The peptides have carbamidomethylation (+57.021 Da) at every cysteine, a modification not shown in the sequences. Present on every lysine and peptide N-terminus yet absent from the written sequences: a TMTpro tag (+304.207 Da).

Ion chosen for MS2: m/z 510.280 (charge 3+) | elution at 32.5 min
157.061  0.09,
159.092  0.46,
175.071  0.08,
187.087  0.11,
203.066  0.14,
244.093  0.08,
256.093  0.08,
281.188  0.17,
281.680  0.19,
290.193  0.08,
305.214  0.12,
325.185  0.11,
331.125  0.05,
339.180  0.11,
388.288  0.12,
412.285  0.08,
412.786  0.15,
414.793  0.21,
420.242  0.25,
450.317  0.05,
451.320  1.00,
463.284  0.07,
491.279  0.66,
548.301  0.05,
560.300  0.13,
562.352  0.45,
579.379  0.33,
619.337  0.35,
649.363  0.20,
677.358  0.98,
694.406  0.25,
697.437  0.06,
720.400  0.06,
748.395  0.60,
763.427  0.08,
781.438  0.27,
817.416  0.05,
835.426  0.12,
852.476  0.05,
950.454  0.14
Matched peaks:
* 451.320 = y1
* 579.379 = y2
* 290.193 = y2 2+
* 694.406 = y3
* 781.438 = y4
* 852.476 = y5
* 420.242 = b1
* 491.279 = b2
* 677.358 = b3
* 748.395 = b4
* 835.426 = b5
* 950.454 = b6
* 562.352 = y2-NH3
* 281.680 = y2-NH3 2+
* 763.427 = y4-H2O
* 817.416 = b5-H2O
* 463.284 = a2
* 649.363 = a3
* 720.400 = a4
* 175.071 = internal SD-CO
* 203.066 = internal SD
* 244.093 = internal DQ
* 331.125 = internal SDQ
* 159.092 = imm(W)
* 305.214 = cleaved tag
Rank 1: DAWASDQK, 99%
Modified residues: only the fixed ones
Molecular formula: C55[13C]14H107N13[15N]4O21
Theoretical neutral mass: 1527.8179 Da
Bonds covered: 7 of 7
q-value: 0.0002
Species: Mus musculus
Order not fixed by the main ion series: none

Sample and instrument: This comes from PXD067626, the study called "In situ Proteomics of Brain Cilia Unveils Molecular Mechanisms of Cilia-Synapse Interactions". Organism: Mus musculus. Protease for the digest: trypsin. Ion dissociation was performed by HCD.